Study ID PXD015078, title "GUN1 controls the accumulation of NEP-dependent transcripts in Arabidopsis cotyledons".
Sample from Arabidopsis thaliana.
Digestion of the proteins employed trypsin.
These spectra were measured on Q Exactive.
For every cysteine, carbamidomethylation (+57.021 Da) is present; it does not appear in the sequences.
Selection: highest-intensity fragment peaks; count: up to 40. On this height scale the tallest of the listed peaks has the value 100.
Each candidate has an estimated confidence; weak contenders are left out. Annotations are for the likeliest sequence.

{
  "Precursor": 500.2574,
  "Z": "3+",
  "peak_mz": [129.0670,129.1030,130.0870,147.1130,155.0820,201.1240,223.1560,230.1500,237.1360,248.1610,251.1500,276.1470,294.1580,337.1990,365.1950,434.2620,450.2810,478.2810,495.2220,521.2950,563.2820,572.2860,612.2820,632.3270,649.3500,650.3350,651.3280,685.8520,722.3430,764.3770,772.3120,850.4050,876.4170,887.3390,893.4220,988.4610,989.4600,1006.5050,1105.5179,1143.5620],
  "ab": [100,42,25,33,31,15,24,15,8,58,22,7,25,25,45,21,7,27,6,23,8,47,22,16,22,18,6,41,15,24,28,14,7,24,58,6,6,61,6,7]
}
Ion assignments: b2 = 129.0670; y9 = 1006.5050; y2 = 248.1610; y8 = 893.4220; y10(2+) = 572.2860; internal AGVH = 365.1950; y1-H2O = 129.1030; y13(2+) = 685.8520; y1 = 147.1130; internal GVH = 294.1580; y1-NH3 = 130.0870; internal HI-CO = 223.1560; y7 = 764.3770; y5 = 521.2950; y6 = 649.3500; internal HI = 251.1500; y4 = 434.2620; y12(2+) = 650.3350; y6-NH3 = 632.3270; y2-H2O = 230.1500; internal VT = 201.1240; b9 = 850.4050; internal VH = 237.1360; y10-H2O(2+) = 563.2820; y10 = 1143.5620; internal HIED = 495.2220
Top hit: GAAGVHIEDQSSVTK 99%
PTMs: none
Chemical formula: C62H103N19O24
Mass error: +5.4 ppm
Cleavages seen: 11 of 14
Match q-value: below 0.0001
Stretches of unproven order: G1-A2, G4-V5, S12-V13